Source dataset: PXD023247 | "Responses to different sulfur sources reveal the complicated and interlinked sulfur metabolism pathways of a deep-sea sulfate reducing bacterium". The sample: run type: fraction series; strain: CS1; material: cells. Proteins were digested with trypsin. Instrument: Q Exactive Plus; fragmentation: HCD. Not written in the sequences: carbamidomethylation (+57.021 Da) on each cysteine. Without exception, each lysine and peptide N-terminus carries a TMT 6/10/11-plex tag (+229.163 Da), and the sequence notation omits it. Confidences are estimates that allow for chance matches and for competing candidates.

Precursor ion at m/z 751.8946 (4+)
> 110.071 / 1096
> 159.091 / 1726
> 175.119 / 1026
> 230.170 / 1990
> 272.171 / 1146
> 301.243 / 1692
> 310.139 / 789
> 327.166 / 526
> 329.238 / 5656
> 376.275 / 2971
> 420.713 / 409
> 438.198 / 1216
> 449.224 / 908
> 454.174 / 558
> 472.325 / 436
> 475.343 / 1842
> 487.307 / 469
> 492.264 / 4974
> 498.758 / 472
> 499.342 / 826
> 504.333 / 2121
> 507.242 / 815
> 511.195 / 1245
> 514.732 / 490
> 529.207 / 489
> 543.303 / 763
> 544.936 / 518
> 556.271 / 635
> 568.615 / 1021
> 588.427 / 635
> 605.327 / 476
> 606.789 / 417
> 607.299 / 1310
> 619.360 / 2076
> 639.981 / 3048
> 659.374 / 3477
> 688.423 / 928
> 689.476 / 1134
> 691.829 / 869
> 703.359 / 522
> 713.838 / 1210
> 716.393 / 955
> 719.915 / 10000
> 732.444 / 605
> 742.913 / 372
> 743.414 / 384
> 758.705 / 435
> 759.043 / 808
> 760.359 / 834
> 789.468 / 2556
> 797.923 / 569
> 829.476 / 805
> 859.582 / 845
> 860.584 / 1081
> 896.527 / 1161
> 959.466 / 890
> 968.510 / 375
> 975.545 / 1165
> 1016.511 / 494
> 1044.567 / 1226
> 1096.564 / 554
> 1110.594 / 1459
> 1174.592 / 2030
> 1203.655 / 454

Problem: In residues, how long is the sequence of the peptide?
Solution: 24 residues in total.

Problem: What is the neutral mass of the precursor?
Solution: Mass (neutral) 3003.549 Da, computed as (m/z − 1.00728) × 4.

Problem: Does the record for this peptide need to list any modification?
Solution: None to report.

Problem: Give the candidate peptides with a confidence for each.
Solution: FDPGGHGVNGVDHLAVDLWGLDQK, 90%

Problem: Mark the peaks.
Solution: 110.071 [immonium H]; 159.091 [immonium W]; 230.170 [tag ion]; 376.275 [y1]; 420.713 [b6²⁺]; 449.224 [b7²⁺]; 487.307 [y2-NH3]; 492.264 [b2]; 498.758 [b8²⁺]; 504.333 [y2]; 619.360 [y3]; 703.359 [b5]; 732.444 [y4]; 789.468 [y5]; 975.545 [y6]; 1203.655 [y8]